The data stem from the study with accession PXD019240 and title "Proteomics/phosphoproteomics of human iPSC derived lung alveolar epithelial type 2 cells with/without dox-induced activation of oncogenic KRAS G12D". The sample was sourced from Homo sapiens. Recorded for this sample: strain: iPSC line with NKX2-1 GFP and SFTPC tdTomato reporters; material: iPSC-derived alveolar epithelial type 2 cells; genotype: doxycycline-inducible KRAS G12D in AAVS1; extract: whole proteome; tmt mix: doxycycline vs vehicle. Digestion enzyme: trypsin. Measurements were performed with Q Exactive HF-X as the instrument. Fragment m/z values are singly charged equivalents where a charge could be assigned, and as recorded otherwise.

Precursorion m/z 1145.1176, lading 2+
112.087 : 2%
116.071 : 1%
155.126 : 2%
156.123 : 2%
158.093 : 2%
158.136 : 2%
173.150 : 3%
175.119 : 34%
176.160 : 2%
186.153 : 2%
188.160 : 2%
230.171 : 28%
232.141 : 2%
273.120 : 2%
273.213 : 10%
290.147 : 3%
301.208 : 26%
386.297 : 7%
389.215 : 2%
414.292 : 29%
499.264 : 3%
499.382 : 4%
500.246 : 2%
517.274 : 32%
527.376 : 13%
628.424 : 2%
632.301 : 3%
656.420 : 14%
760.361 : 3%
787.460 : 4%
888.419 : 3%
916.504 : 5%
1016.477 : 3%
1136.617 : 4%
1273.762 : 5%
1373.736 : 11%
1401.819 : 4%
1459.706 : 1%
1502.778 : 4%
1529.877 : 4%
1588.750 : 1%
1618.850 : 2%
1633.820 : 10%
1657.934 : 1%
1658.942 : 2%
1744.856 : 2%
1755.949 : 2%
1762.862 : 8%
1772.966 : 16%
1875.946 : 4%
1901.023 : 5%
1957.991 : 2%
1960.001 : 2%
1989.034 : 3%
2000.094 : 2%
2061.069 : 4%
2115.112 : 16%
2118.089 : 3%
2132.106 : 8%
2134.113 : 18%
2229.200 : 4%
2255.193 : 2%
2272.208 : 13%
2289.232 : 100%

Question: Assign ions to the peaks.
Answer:
precursor 2289.23
y_1 175.12
y_4 517.27
b_2 414.29
tag ion 230.17
b_1 301.21
b_11 1772.97
b_14 2115.11
b_4 656.42
b_3 527.38
y_9 1373.74
a_1 273.21
y_11 1633.82
y_12 1762.86
a_2 386.30
b_6 916.50
b_7 1273.76
b_12 1901.02
b_8 1401.82
precursor-NH3^2 1136.62
y_13 1875.95
y_10 1502.78
b_5 787.46
b_9 1529.88
a_3 499.38
y_5 632.30
y_4-H2O 499.26
y_2 290.15
y_8 1016.48
y_14 1989.03
y_7 888.42
y_6 760.36
y_2-NH3 273.12
y_3 389.22
y_4-NH3 500.25
a_4 628.42
b_13 2000.09
y_1-NH3 158.09
b_11-NH3 1755.95
b_10 isotope 1658.94
immonium R-NH3 112.09
y_12-H2O 1744.86
b_10 1657.93

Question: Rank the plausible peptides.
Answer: (tmt)-ALIEMEK(tmt)QQQDQVDR [0.99]

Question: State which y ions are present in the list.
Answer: y1, y2, y3, y4, y5, y6, y7, y8, y9, y10, y11, y12, y13 and y14.

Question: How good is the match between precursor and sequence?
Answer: +0.3 ppm, based on a calculated m/z of 1145.1173.

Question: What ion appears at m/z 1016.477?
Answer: That's y_8 at m/z 1016.477, in other words the last 8 residues (QQQDQVDR), charge 1+.

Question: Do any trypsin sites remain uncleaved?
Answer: The sequence shows 1: after K7.